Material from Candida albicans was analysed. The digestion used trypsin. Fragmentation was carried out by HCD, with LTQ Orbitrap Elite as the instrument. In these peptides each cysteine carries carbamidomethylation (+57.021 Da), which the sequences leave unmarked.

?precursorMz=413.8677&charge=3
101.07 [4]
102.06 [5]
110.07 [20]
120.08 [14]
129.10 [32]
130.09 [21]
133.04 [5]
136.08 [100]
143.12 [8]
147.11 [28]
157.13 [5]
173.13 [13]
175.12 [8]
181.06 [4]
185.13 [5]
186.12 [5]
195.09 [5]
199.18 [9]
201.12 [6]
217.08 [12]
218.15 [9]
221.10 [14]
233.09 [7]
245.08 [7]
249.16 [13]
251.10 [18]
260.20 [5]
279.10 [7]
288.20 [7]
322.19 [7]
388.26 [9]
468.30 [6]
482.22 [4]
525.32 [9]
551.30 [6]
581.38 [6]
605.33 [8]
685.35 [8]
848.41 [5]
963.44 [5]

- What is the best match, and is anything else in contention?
  IYDYCHGLAK
Match confidence: 0.99

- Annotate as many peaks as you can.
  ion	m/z
immonium H	110.07
y1-H2O	129.10
y1-NH3	130.09
immonium C(cam)	133.04
immonium Y	136.08
y1	147.11
internal LA-CO	157.13
internal LA	185.13
internal HG	195.09
y2-NH3	201.12
y2	218.15
a2	249.16
internal YD-CO	251.10
internal YD	279.10
y4	388.26
y8(2+)	482.22
y5	525.32
y6	685.35
y7	848.41
y8	963.44

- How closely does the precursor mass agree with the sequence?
  That is an error of +4.7 ppm, since the calculated m/z is 413.8657.

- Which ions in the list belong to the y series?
  y1, y2, y4, y5, y6, y7 and y8.

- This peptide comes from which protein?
  Aminotransferase class V domain-containing protein (CAALFM_C102970WA, A0A1D8PCX5), residues 303 to 312.